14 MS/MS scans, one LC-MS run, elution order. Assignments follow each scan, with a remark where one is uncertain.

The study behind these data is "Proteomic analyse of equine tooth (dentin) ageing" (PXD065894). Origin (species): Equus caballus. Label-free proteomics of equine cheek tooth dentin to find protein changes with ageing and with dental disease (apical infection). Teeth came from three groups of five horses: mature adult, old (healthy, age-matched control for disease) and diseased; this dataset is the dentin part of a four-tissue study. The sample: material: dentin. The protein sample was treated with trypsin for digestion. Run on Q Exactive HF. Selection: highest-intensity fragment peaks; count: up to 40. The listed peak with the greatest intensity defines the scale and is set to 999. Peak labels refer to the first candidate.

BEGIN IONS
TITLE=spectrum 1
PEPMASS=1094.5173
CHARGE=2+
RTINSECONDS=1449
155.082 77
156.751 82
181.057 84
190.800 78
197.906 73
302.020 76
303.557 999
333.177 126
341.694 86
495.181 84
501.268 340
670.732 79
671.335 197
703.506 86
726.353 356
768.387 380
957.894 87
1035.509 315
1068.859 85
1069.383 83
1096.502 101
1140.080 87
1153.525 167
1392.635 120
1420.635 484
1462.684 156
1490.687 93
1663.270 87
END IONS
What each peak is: 333.18 -> y3; 501.27 -> y5; 671.34 -> y7; 768.39 -> y8; 1035.51 -> y11; 1462.68 -> y16; 726.35 -> b8; 1096.50 -> b12; 1153.53 -> b13; 1420.64 -> b16; 155.08 -> int(GP)
Peptide: GETGPAGRP(ox)GEAGPP(ox)GPP(ox)GPAGEK (35%)

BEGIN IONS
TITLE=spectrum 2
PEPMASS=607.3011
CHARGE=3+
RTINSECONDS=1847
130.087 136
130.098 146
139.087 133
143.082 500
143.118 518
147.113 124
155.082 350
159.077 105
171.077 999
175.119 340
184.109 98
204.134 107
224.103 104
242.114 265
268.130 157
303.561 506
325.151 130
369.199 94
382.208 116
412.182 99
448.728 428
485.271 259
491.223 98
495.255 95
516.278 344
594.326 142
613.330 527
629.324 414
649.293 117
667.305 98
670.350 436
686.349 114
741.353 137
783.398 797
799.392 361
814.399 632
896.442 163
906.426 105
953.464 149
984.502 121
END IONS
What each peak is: 147.11 -> y1; 204.13 -> y2; 516.28 -> y6; 613.33 -> y7; 670.35 -> y8; 783.40 -> y9; 896.44 -> y10; 448.73 -> y10^2; 953.46 -> y11; 159.08 -> b2; 667.31 -> b8; 130.09 -> y1-17; 649.29 -> b8-18; 906.43 -> b11-18; 224.10 -> int(GPS-18); 242.11 -> int(GPS); 268.13 -> int(GPP(ox)); 325.15 -> int(GPP(ox)G); 412.18 -> int(P(ox)GPSG)
Peptide: TGPP(ox)GPSGISGP(ox)P(ox)GPP(ox)GAAGK (45%); else TGPP(ox)GPSGISGPP(ox)GP(ox)P(ox)GAAGK (15%)

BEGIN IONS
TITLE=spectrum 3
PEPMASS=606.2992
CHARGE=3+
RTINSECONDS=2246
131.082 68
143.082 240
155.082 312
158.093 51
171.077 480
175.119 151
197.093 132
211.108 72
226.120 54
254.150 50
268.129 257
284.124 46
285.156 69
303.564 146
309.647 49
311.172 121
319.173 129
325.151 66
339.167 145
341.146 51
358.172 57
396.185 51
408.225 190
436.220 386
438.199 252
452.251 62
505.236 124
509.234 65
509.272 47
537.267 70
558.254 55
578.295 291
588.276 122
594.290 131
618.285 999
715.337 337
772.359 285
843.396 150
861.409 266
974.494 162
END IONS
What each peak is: 175.12 -> y1; 319.17 -> y3; 505.24 -> y5; 618.29 -> y6; 309.65 -> y6^2; 715.34 -> y7; 358.17 -> y7^2; 772.36 -> y8; 843.40 -> y9; 171.08 -> b2; 284.12 -> b3; 341.15 -> b4; 438.20 -> b5; 537.27 -> b6; 594.29 -> b7; 861.41 -> b10; 974.49 -> b11; 158.09 -> y1-17; 143.08 -> a2; 509.27 -> a6; 155.08 -> int(GP); 211.11 -> int(PP(ox)); 226.12 -> int(AGP); 254.15 -> int(GPV); 268.13 -> int(P(ox)GP); 311.17 -> int(GPVG); 325.15 -> int(GPP(ox)G); 339.17 -> int(AGPP(ox)); 452.25 -> int(PP(ox)GLA)
Peptide: GP(ox)P(ox)GPVGPP(ox)GLAGPP(ox)GESGR (45%); else GPP(ox)GP(ox)VGPP(ox)GLAGPP(ox)GESGR (20%)

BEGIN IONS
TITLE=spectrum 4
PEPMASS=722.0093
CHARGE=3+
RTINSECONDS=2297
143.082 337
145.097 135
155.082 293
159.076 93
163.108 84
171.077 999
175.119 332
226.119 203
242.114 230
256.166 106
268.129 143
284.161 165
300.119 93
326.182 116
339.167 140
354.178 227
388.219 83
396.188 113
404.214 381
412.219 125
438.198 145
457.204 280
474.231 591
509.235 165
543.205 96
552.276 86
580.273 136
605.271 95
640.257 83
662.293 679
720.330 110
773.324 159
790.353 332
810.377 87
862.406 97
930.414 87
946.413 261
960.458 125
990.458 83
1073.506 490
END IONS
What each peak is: 175.12 -> y1; 474.23 -> y4; 605.27 -> y5; 662.29 -> y6; 790.35 -> y7; 960.46 -> y9; 1073.51 -> y10; 155.08 -> b2; 226.12 -> b3; 354.18 -> b5; 862.41 -> b11; 990.46 -> b13; 457.20 -> y4-17; 773.32 -> y7-17; 326.18 -> a5; 143.08 -> int(AA); 159.08 -> int(GT); 171.08 -> int(P(ox)G); 242.11 -> int(GAP(ox)); 268.13 -> int(P(ox)GP); 284.16 -> int(P(ox)GL); 300.12 -> int(P(ox)GE); 339.17 -> int(AP(ox)GP); 412.22 -> int(P(ox)GLQ); 438.20 -> int(P(ox)GPP(ox)G); 509.24 -> int(P(ox)GPP(ox)GA)
Peptide: GPAGAP(ox)GPP(ox)GAAGTP(ox)GLQGMP(ox)GER (35%)

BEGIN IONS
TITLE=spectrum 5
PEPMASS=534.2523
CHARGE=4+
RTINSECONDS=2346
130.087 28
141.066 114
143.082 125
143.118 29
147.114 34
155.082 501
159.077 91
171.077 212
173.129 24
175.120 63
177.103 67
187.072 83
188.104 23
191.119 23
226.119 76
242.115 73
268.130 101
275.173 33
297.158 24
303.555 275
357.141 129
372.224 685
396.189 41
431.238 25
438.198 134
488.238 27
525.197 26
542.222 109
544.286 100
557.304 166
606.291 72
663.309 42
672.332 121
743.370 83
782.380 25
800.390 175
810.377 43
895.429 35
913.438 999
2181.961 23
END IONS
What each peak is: 147.11 -> y1; 275.17 -> y3; 372.22 -> y4; 557.30 -> y6; 672.33 -> y7; 743.37 -> y8; 800.39 -> y9; 913.44 -> y10; 187.07 -> b2; 357.14 -> b4; 130.09 -> y1-17; 782.38 -> y9-18; 895.43 -> y10-18; 663.31 -> y15-17^2; 159.08 -> a2; 143.08 -> int(P(ox)G-28); 155.08 -> int(GP); 171.08 -> int(P(ox)G); 226.12 -> int(QP); 242.12 -> int(P(ox)GA); 268.13 -> int(P(ox)GP); 396.19 -> int(P(ox)GPAG); 438.20 -> int(P(ox)GPP(ox)G); 542.22 -> int(P(ox)GADGQ)
Peptide: GEP(ox)GPP(ox)GPAGFAGPP(ox)GADGQPGAK (30%)

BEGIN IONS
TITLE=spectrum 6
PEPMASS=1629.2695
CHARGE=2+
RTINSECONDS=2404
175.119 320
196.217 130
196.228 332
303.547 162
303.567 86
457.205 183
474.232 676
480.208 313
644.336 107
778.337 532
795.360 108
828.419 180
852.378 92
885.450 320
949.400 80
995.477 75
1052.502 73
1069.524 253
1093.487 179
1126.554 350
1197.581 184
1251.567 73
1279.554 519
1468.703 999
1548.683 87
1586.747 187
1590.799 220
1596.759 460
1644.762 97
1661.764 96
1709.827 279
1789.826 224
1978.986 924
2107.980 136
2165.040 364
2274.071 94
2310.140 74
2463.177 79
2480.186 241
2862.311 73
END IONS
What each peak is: no ion series assigned
Peptide: no reliable match

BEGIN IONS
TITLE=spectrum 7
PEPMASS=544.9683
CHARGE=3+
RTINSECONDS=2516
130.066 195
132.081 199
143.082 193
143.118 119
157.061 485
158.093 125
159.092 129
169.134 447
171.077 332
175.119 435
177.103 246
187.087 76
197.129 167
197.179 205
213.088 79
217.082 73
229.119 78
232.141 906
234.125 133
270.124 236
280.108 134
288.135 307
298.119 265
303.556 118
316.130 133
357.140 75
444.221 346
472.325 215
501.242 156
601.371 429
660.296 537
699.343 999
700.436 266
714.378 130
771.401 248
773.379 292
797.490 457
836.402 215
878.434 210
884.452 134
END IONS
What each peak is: 175.12 -> y1; 472.33 -> y4; 601.37 -> y5; 700.44 -> y6; 797.49 -> y7; 699.34 -> b6; 836.40 -> b7; 158.09 -> y1-17
Peptide: (cam)-RLEAGDHPVELLAR (30%); else RLE(cam)AGDHPVELLAR (5%); else RLEAGD(cam)HPVELLAR (5%)

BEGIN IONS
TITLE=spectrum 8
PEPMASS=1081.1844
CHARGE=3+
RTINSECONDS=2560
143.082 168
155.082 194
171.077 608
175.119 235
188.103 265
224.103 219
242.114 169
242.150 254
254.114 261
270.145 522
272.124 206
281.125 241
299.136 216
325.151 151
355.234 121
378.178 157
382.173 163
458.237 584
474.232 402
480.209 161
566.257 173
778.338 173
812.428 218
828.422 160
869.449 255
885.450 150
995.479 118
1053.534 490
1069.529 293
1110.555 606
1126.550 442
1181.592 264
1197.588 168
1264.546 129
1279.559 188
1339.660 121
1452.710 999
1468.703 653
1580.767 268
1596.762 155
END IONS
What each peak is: 175.12 -> y1; 458.24 -> y4; 812.43 -> y8; 869.45 -> y9; 1053.53 -> y11; 1110.56 -> y12; 1181.59 -> y13; 1339.66 -> y15; 1452.71 -> y16; 1580.77 -> y18; 155.08 -> b2; 242.11 -> b3; 299.14 -> b4; 566.26 -> b7; 1279.56 -> b14; 224.10 -> b3-18; 281.13 -> b4-18; 378.18 -> b5-18; 143.08 -> int(P(ox)G-28); 171.08 -> int(P(ox)G); 242.15 -> int(LGA); 254.11 -> int(P(ox)GT-18); 270.15 -> int(P(ox)GV); 272.12 -> int(P(ox)GT); 325.15 -> int(GPP(ox)G)
Peptide: GPSGPP(ox)GP(ox)DGNKGEP(ox)GVLGAP(ox)GTAGPSGPSGLPGER (35%)

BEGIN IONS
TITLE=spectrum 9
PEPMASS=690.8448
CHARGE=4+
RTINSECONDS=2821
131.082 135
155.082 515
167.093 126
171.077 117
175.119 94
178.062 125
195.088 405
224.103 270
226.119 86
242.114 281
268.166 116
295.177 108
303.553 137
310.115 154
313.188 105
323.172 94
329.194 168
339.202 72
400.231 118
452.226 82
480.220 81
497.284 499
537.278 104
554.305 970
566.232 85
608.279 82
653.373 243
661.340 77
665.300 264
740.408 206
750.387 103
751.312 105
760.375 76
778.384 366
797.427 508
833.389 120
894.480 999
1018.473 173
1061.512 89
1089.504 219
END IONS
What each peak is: 175.12 -> y1; 329.19 -> y3; 400.23 -> y4; 497.28 -> y5; 554.31 -> y6; 653.37 -> y7; 740.41 -> y8; 797.43 -> y9; 894.48 -> y10; 195.09 -> b2; 310.12 -> b3; 480.22 -> b5; 608.28 -> b6; 665.30 -> b7; 778.38 -> b8; 537.28 -> y6-17; 760.38 -> b8-18; 167.09 -> a2; 452.23 -> a5; 750.39 -> a8; 155.08 -> int(PG); 224.10 -> int(PGS-18); 226.12 -> int(GAP); 242.11 -> int(PGS); 268.17 -> int(GLP); 323.17 -> int(PAGP); 339.20 -> int(PGLA)
Peptide: GHN(deam)GLQGLPGLAGQHGDQGAPGSVGPAGPR (98%)

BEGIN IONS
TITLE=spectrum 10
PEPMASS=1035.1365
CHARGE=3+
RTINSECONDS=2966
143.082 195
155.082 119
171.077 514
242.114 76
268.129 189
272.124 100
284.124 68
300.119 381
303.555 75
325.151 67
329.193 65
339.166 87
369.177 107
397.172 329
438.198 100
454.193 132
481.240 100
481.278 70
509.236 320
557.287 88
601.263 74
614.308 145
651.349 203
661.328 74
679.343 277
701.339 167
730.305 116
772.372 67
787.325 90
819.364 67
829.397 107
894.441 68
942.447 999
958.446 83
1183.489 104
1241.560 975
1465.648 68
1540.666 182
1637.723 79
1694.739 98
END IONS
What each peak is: no ion series assigned
Peptide: unassigned

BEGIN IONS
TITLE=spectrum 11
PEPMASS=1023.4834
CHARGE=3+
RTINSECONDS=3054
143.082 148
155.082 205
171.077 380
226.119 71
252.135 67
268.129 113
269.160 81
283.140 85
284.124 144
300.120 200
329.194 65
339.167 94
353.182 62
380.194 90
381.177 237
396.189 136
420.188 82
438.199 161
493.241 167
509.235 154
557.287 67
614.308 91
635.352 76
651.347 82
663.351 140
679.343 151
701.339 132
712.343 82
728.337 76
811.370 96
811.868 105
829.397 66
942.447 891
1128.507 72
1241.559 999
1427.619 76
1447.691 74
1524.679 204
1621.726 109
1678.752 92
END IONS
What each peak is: 329.19 -> y3; 557.29 -> y5; 614.31 -> y6; 701.34 -> y7; 829.40 -> y9; 942.45 -> y10; 1128.51 -> y12; 1241.56 -> y13; 1427.62 -> y15; 1524.68 -> y16; 1621.73 -> y17; 811.37 -> y17^2; 1678.75 -> y18; 679.34 -> b8; 1447.69 -> b16; 651.35 -> a8; 143.08 -> int(P(ox)G-28); 155.08 -> int(GP); 171.08 -> int(P(ox)G); 226.12 -> int(PQ); 252.14 -> int(PGP); 268.13 -> int(P(ox)GP); 283.14 -> int(GPQ); 284.12 -> int(PGE); 300.12 -> int(GEP(ox)); 339.17 -> int(PP(ox)GA); 380.19 -> int(PGPQ); 381.18 -> int(P(ox)GPP(ox)); 396.19 -> int(P(ox)GAPG); 438.20 -> int(P(ox)GPP(ox)G); 493.24 -> int(PP(ox)GAPG); 509.24 -> int(P(ox)GPP(ox)GA); 811.87 -> y17^2 M+1
Peptide: GLP(ox)GPP(ox)GAPGPQGFQGPPGEP(ox)GEP(ox)GASGPMGPR (25%); else GLPGPP(ox)GAP(ox)GPQGFQGPPGEP(ox)GEP(ox)GASGPMGPR (10%)

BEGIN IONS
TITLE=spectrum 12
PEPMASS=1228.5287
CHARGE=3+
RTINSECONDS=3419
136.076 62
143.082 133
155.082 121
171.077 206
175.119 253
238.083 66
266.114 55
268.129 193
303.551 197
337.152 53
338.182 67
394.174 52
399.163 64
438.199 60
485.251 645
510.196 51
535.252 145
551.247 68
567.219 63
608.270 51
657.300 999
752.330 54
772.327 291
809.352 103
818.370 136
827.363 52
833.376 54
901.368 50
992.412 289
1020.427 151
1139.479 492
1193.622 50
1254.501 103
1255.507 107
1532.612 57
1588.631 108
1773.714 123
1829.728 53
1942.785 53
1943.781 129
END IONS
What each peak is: 175.12 -> y1; 338.18 -> y2; 485.25 -> y3; 657.30 -> y5; 772.33 -> y6; 992.41 -> y8; 1139.48 -> y9; 1254.50 -> y10; 1588.63 -> y14; 1829.73 -> y17; 1942.79 -> y18; 1020.43 -> y19^2; 827.36 -> b10; 399.16 -> b5-18; 752.33 -> b9-18; 809.35 -> b10-18; 143.08 -> int(GP(ox)-28); 155.08 -> int(GP); 171.08 -> int(GP(ox)); 268.13 -> int(P(ox)GP); 438.20 -> int(P(ox)GPP(ox)G); 535.25 -> int(P(ox)GPP(ox)GP); 551.25 -> int(P(ox)P(ox)GPP(ox)G); 136.08 -> Y immonium; 1255.51 -> y10 M+1
Peptide: GSQGSQGPAGP(ox)P(ox)GPP(ox)GPP(ox)GPP(ox)GPSGGGYDFGYDGDFYR (15%); else GSQGSQGPAGPP(ox)GP(ox)P(ox)GPP(ox)GPP(ox)GPSGGGYDFGYDGDFYR (15%)

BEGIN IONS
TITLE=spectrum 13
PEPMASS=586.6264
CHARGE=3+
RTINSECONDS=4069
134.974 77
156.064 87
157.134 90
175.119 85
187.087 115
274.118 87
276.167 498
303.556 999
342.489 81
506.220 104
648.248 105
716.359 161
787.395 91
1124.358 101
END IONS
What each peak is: 175.12 -> y1; 276.17 -> y2; 506.22 -> y4; 716.36 -> y6; 787.40 -> y7; 648.25 -> b5
Peptide: VC(cam)LDC(cam)PLLAPLN(deam)DTR (85%)

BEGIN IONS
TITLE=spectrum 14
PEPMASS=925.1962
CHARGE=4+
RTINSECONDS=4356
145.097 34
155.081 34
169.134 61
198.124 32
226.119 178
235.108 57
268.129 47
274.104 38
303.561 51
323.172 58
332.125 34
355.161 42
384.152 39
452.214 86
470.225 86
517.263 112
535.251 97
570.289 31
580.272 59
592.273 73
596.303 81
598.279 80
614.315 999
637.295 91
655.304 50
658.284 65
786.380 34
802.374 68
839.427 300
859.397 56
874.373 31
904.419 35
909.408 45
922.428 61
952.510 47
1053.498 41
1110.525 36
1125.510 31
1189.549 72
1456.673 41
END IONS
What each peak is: 517.26 -> y4; 614.32 -> y5; 839.43 -> y7; 952.51 -> y8; 274.10 -> b3; 598.28 -> b7; 655.30 -> b8; 922.43 -> b11; 1189.55 -> b14; 1456.67 -> b17; 596.30 -> y5-18; 384.15 -> b5-18; 580.27 -> b7-18; 637.30 -> b8-18; 904.42 -> b11-18; 570.29 -> a7; 155.08 -> int(GP); 198.12 -> int(PQ-28); 226.12 -> int(PQ); 235.11 -> int(FS); 268.13 -> int(GPP(ox)); 323.17 -> int(PQP); 535.25 -> int(PP(ox)GP(ox)PG)
Peptide: TGDAGPVGPP(ox)GP(ox)PGP(ox)PGPPGPPSGGFDFSFLPQPP(ox)QEK (10%); else TGDAGPVGP(ox)PGPP(ox)GP(ox)PGPPGPPSGGFDFSFLPQPP(ox)QEK (10%); else TGDAGPVGP(ox)PGP(ox)PGPP(ox)GPPGPPSGGFDFSFLPQPP(ox)QEK (10%)